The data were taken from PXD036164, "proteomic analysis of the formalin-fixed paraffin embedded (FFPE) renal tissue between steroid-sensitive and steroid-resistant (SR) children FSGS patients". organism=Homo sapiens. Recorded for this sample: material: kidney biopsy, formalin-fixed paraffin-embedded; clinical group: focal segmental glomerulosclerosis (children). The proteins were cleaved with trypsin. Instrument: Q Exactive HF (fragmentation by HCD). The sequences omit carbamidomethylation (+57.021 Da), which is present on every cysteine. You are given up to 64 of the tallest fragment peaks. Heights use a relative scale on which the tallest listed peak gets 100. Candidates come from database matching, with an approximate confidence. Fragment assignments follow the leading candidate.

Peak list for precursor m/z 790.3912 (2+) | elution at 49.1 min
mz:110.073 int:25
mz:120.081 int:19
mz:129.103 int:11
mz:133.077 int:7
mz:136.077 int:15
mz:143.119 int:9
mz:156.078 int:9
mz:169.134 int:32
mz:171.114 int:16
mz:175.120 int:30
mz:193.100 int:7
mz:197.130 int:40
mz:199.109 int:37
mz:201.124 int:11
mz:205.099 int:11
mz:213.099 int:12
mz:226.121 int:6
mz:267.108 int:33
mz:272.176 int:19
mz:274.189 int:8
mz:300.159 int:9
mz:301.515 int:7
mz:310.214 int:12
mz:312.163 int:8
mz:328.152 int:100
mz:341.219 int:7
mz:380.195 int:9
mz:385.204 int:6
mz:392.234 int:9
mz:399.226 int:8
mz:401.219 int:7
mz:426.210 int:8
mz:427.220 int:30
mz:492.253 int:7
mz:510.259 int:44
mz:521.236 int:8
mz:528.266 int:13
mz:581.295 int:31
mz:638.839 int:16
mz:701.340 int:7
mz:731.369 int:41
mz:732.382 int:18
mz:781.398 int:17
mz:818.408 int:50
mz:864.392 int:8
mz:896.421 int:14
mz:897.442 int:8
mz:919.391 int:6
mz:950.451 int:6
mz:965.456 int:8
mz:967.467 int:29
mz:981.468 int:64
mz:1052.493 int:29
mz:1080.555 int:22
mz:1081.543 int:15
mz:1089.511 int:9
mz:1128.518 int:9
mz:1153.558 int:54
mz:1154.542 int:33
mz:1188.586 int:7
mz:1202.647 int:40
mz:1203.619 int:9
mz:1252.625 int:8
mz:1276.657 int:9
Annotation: y1 175.120, y5 521.236, y7 731.369, y8 818.408, y9 981.468, y10 1052.493, y11 1153.558, y12 1252.625, b2 199.109, b3 328.152, b4 427.220, b5 528.266, b5-H2O 510.259, b6-H2O 581.295, a2 171.114, a3 300.159, a4 399.226, int(VT) 201.124, immonium Y 136.077
Peptide: (+27.99)-GLEVTAYSPLGSSDR - 90%
Molecular formula: C67H106N18O26
Theoretical neutral mass: 1578.7526 Da
Mass error: +9.7 ppm
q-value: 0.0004
From protein: Aldo-keto reductase family 1 member A1 (AKR1A1, P14550)
Position in protein: 204-218
Order taken from the database: G1-L2, P9-L10, G11-D14